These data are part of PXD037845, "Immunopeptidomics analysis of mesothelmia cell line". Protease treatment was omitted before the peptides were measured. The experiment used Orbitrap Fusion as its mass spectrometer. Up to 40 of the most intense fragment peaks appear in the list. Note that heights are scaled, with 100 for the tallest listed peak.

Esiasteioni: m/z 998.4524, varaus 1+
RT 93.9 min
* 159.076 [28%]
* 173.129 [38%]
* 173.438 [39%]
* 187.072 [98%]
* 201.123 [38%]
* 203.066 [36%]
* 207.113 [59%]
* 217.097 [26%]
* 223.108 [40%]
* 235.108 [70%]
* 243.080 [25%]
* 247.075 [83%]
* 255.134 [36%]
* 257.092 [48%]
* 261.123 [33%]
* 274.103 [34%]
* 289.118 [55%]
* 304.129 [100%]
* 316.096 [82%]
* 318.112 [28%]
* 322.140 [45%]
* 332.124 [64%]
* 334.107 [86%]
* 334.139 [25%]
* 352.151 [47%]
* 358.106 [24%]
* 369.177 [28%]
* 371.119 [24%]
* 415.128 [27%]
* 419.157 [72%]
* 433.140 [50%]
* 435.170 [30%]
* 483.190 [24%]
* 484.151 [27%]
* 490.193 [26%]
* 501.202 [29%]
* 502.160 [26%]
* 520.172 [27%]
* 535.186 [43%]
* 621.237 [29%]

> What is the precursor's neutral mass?
997.445 Da, found by subtracting 1.00728 from the m/z and multiplying the difference by 1.

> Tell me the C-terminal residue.
L/I, that is, leucine or isoleucine.

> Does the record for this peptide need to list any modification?
Negative.

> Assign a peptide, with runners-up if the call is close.
1. GEMDSFSLI: confident

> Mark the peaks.
b2+ = 187.072 | b3+ = 318.112 | b4+ = 433.140 | b5+ = 520.172 | b4-H2O+ = 415.128 | b5-H2O+ = 502.160 | a2+ = 159.076

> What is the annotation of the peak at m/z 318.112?
The peak at m/z 318.112 is b3+: the first 3 residues (GEM), charge 1+.

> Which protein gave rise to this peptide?
Activating signal cointegrator 1 complex subunit 3 (ASCC3, Q8N3C0), residues 1068 to 1076.

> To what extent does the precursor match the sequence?
theoretical_mz=998.4499; error=+2.5 ppm.

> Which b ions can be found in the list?
b2, b3, b4 and b5.